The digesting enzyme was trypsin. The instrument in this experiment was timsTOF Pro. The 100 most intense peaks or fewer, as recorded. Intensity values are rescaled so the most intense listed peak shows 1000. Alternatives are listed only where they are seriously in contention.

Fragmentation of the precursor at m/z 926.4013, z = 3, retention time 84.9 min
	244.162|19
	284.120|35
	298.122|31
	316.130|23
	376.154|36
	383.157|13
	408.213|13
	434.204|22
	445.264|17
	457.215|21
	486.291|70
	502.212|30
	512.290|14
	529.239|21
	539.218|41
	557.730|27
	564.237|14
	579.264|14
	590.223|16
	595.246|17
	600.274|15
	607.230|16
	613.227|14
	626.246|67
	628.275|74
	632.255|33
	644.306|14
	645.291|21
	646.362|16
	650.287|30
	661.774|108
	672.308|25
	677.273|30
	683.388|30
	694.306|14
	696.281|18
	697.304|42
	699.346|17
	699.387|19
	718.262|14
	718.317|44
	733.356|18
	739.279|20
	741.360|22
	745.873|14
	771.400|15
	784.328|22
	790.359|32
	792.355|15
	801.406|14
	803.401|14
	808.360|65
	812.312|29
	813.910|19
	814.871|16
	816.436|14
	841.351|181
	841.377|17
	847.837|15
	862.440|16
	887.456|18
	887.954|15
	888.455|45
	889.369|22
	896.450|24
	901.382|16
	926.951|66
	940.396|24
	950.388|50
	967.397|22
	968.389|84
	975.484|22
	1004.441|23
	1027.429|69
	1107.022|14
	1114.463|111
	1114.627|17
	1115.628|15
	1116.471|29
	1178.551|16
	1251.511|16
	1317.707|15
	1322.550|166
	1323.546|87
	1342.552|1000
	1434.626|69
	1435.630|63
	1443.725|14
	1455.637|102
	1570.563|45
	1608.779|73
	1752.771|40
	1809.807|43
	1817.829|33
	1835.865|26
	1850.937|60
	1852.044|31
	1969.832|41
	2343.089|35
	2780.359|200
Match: SAAGFTC(cam)LC(cam)PEGALPMSWGSC(cam)ENFK, 99%
Mods: carbamidomethylation on C7, carbamidomethylation on C9 and carbamidomethylation on C21; Chemical formula: C119H177N31O38S4; Monoisotopic mass: 2776.1754 Da; Precursor error: +2.4 ppm; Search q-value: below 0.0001; From protein: Low-density lipoprotein receptor-related protein 2 isoform X1 (si:dkey-88l16.3, A0A9R0A8Y0); Neutral mass: 2776.182 Da
Interpreted peaks:
| m/z | ion |
|---|---|
| 697.30 | y5 |
| 784.33 | y6 |
| 841.35 | y7 |
| 1027.43 | y8 |
| 1114.46 | y9 |
| 557.73 | y9++ |
| 1342.55 | y11 |
| 1455.64 | y12 |
| 792.36 | y14++ |
| 1809.81 | y16 |
| 1969.83 | y17 |
| 434.20 | b5 |
| 808.36 | b8 |
| 968.39 | b9 |
| 1251.51 | b12 |
| 1322.55 | b13 |
| 677.27 | b7-H2O |
| 790.36 | b8-H2O |
| 950.39 | b9-H2O |
| 940.40 | a9 |
| 298.12 | PMS-H2O internal |
| 316.13 | PMS internal |
| 502.21 | PMSW internal |
| 1323.55 | b13 isotope |